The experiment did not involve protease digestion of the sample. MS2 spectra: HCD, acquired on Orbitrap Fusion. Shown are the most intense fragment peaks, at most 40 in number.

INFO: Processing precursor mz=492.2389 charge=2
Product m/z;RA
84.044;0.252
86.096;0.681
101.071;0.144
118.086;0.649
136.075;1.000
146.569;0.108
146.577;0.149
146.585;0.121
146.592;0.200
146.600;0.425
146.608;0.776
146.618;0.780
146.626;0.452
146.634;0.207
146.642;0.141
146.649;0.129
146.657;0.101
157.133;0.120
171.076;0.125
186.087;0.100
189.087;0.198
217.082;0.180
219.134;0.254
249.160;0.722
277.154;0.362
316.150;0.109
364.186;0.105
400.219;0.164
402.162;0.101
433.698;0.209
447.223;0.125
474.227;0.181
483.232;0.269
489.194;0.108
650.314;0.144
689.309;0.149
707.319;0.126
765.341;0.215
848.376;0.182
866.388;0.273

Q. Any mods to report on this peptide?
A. None to report.

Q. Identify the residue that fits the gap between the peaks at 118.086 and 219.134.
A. That is a gap of 101.048, so it matches threonine (T) (residue mass 101.048).

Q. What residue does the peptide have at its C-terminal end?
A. Valine, i.e. V.

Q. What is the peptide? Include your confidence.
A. {"YLSTGQDTV": 0.99}

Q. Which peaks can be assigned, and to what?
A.
136.08: Y immonium
249.16: a2
86.10: L/I immonium
118.09: y1
277.15: b2
866.39: b8
483.23: precursor-H2O++
219.13: y2
84.04: Q-NH3 immonium
765.34: b7
189.09: int(ST)
848.38: b8-H2O
217.08: int(DT)
689.31: y7-H2O
101.07: Q immonium
650.31: b6
707.32: y7
447.22: b4-H2O
171.08: int(ST-H2O)
316.15: y3-H2O
364.19: b3
402.16: int(TGQD)
186.09: int(GQ)

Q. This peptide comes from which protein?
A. Signal transducing adapter molecule 2 (STAM2, O75886), residues 448 to 456.

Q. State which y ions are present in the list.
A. y1, y2 and y7.

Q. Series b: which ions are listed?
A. b2, b3, b6, b7 and b8.

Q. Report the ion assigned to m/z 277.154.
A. m/z 277.154 is identified as b2, representing the first 2 residues (YL), charge 1+.